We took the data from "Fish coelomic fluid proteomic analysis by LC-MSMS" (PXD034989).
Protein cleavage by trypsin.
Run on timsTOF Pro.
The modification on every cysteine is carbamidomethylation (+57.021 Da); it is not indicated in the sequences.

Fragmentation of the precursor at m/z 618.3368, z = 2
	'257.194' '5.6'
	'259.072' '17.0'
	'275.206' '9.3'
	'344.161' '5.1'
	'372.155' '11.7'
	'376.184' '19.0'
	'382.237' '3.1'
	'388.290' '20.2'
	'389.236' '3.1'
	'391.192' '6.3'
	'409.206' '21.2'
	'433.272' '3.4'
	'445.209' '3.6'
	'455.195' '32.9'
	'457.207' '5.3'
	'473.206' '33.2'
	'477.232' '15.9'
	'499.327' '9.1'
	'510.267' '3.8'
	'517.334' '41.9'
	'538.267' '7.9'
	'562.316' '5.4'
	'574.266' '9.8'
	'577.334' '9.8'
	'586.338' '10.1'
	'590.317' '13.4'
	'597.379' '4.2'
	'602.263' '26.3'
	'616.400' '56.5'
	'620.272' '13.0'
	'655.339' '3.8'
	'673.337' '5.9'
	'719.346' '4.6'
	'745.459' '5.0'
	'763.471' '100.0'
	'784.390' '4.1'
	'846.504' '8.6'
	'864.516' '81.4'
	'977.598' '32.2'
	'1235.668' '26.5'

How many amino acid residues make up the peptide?
Number of residues: 10.

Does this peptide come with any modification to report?
Yes. Modification entry: cyclisation to pyroglutamate on the N-terminus and oxidation on M2.

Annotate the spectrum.
275.206 is y2 +KK, 388.290 is y3 +I, 517.334 is y4 +E, 616.400 is y5 +V, 763.471 is y6 +F, 382.237 is y6(2+), 864.516 is y7 +T, 977.598 is y8 +L, 259.072 is b2 +[-17.0265]-QM[+15.9949], 372.155 is b3 +L, 473.206 is b4 +T, 620.272 is b5 +F, 719.346 is b6 +V, 257.194 is y2-18, 745.459 is y6-18, 846.504 is y7-18, 409.206 is b4-64, 455.195 is b4-18, 602.263 is b5-18, 655.339 is b6-64, 344.161 is a3, 445.209 is a4, 586.338 is p-64(2+), 1235.668 is p, 376.184 is FVE internal, 477.232 is TFVE internal

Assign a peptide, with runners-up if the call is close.
- [-17.0265]-QM[+15.9949]LTFVEIKK	0.99